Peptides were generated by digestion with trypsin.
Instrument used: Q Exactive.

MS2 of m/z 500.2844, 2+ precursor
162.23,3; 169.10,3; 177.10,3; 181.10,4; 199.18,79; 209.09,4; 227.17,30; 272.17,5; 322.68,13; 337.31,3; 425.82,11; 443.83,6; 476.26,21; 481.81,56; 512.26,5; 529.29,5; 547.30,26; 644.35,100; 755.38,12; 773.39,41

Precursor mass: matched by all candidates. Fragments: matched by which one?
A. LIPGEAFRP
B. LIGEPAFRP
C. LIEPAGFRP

Answer: C, LIEPAGFRP. b and y ions with a match: 3 for A, 3 for B and 7 for C.

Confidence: secure, 99%
What each peak is: 272.17 (y2 +RP); 476.26 (y4 +GF); 547.30 (y5 +A); 644.35 (y6 +P); 322.68 (y6++); 773.39 (y7 +E); 227.17 (b2 +LI); 755.38 (y7-H2O); 199.18 (a2); 169.10 (int(PA)); 529.29 (int(PAGFR))